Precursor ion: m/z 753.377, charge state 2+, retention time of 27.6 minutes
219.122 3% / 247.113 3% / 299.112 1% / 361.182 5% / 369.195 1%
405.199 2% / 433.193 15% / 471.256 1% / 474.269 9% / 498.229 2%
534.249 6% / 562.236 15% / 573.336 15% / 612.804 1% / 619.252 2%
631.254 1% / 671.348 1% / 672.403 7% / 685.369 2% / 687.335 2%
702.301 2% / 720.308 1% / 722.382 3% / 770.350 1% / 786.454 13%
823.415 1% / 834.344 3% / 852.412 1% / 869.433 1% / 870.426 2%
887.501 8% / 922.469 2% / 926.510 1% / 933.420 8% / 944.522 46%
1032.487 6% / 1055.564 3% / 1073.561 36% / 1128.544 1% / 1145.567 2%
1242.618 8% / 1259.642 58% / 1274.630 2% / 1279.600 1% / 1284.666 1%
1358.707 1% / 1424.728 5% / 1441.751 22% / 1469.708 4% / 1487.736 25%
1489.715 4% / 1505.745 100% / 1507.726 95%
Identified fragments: {"b2": 247.113, "y3": 361.182, "b3-CH4SO": 369.195, "a3": 405.199, "b3": 433.193, "y4": 474.269, "b4": 562.236, "y5": 573.336, "b5": 619.252, "y12-NH3^2": 671.348, "y6": 672.403, "b6-H2O": 702.301, "b6": 720.308, "b7-CH4SO": 770.350, "y7": 786.454, "b7": 834.344, "y8": 887.501, "y9-H2O": 926.510, "b8": 933.420, "y9": 944.522, "b9": 1032.487, "y10-H2O": 1055.564, "y10": 1073.561, "b10-NH3": 1128.544, "b10": 1145.567, "y11-NH3": 1242.618, "y11": 1259.642, "b11": 1274.630, "y12": 1358.707, "precursor": 1505.745}
Candidate: M[Oxidation]VWEGTNVVLEGR
ID confidence: 99%
Monoisotopic mass: 1504.7344 Da
Matched intensity: 67%
Cleavage: one end was not made by the enzyme
Stretches of unproven order: G12-R13

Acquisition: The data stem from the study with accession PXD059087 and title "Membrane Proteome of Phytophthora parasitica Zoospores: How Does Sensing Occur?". Sampled organism(s): Phytophthora nicotianae. The sample: material: zoospore flagella membrane fraction; time: zoospore stage; medium: V8 liquid medium, then 2% water agar for 7 days, zoospores released in water; extract: membrane-enriched (Mem-PER), SDS-PAGE gel band in-gel tryptic digest. Proteolytic enzyme: trypsin. For these measurements the instrument was timsTOF Pro.